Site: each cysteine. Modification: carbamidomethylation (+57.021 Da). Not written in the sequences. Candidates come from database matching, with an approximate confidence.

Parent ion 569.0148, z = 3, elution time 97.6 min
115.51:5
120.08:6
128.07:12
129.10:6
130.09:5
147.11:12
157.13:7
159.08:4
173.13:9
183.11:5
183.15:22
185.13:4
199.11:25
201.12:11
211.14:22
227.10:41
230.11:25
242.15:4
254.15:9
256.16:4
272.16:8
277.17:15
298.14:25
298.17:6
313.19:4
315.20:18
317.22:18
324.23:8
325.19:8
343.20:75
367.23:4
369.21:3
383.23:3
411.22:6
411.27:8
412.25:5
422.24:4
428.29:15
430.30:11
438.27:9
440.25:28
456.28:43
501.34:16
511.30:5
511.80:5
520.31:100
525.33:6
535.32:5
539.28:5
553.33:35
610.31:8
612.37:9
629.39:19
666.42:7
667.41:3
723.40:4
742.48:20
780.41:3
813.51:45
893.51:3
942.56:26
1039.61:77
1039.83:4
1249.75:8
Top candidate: ISAAIPIPEALQALGLK 0.99
Mods: none; Monoisotopic mass: 1704.0186 Da; Mass error: +2.4 ppm; Bond coverage: 14 of 16; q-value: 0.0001; Observed mass: 1704.023 Da; Residues whose order the peaks leave open: I1-S2, G15-L16
Fragment annotation: y_1-18 at 129.10, y_1-17 at 130.09, y_1 at 147.11, AI-28 internal at 157.13, SA internal at 159.08, a_2 at 173.13, b_2-18 at 183.11, IP-28 internal at 183.15, AI internal at 185.13, PE-28 internal at 199.11, b_2 at 201.12, IP internal at 211.14, PE internal at 227.10, SAA internal at 230.11, LQ internal at 242.15, b_3-18 at 254.15, AAI internal at 256.16, b_3 at 272.16, PEA internal at 298.14, ALQ internal at 313.19, y_6^2 at 315.20, y_3 at 317.22, IPI internal at 324.23, b_4-18 at 325.19, b_4 at 343.20, a_5 at 428.29, y_4 at 430.30, b_5-18 at 438.27, b_5 at 456.28, y_5 at 501.34, y_10-18^2 at 511.30, y_10-17^2 at 511.80, y_10^2 at 520.31, a_6 at 525.33, b_6-18 at 535.32, PEALQ internal at 539.28, b_6 at 553.33, PEALQA internal at 610.31, y_6-17 at 612.37, y_6 at 629.39, b_7 at 666.42, y_7 at 742.48, y_8 at 813.51, y_9 at 942.56, y_10 at 1039.61, y_12 at 1249.75

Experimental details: In terms of species, the sample is from Marchantia polymorpha. Sample details: run type: fraction series; material: thallus with rhizoids; pooled conditions: Tak-1, Tak-2, Mpfer-1, Mpmri-1; extract: strong cation exchange fractionation; fraction: SCX fraction 7. The peptides result from digestion with trypsin. Acquisition: HCD on Q Exactive Plus.